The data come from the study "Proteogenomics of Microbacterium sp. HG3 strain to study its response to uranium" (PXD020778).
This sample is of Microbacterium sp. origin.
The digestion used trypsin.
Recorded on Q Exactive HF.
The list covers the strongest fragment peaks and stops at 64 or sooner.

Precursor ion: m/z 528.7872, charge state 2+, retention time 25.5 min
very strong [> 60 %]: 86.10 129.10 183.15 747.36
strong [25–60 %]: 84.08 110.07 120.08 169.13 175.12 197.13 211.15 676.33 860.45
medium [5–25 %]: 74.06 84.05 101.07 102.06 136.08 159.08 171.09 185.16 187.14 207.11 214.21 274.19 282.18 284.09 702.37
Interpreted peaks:
y(1) +R 175.12
y(2) +V 274.19
y(6) 676.33
y(7) +A 747.36
y(8) +L 860.45
b(2) +VP 197.13
a(2) 169.13
internal AS 159.08
internal PL-CO 183.15
internal PL 211.15
internal PLA 282.18
Imm-E-H2O 84.05
Imm-L/I 86.10
Imm-E 102.06
Plausible peptides:
1) VPLASADEVR	near certain
Calculated monoisotopic mass: 1055.5611 Da | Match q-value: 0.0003